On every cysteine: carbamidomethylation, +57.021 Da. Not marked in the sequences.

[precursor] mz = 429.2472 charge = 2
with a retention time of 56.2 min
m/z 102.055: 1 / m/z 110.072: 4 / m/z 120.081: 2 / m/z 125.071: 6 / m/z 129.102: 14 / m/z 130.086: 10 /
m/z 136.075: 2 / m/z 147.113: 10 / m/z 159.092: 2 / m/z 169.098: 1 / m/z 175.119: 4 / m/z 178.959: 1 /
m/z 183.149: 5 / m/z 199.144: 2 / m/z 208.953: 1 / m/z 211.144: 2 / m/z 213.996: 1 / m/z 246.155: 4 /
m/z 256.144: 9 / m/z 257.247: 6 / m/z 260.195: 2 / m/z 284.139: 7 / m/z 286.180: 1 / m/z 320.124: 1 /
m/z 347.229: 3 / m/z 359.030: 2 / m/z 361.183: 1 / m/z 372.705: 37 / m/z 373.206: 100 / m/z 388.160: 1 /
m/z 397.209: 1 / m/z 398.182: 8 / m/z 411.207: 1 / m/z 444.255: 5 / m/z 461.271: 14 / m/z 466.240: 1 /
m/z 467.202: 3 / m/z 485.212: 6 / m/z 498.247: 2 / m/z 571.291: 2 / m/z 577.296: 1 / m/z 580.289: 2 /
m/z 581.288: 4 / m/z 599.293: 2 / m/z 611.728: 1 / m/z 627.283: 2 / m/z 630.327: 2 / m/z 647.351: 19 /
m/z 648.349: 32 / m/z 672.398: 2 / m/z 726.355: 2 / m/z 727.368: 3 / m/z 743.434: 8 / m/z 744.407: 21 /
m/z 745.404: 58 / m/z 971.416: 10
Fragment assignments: [(129.102, "y1-H2O"), (130.086, "y1-NH3"), (147.113, "y1"), (159.092, "immonium W"), (183.149, "a2"), (211.144, "b2"), (260.195, "y2"), (347.229, "y3"), (372.705, "y6++"), (388.160, "internal WNS"), (398.182, "internal PWN"), (461.271, "y4"), (485.212, "internal PWNS"), (580.289, "b5-H2O"), (630.327, "y5-NH3"), (647.351, "y5"), (744.407, "y6")]
Plausible peptides: {"IPWNSLK": "very high, 99%"}
PTMs: none
Theoretical neutral mass: 856.4807 Da
Precursor mass error: -1.0 ppm
Explained intensity: 35%
Cleavages seen: 6 of 6
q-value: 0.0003

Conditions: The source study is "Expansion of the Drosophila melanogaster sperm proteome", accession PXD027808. Sample from Drosophila melanogaster. Sample details: strain: w1118; material: sperm from seminal vesicles; time: 7 days old; medium: cornmeal medium. Enzymatic digestion was performed using trypsin. Which instrument? Q Exactive.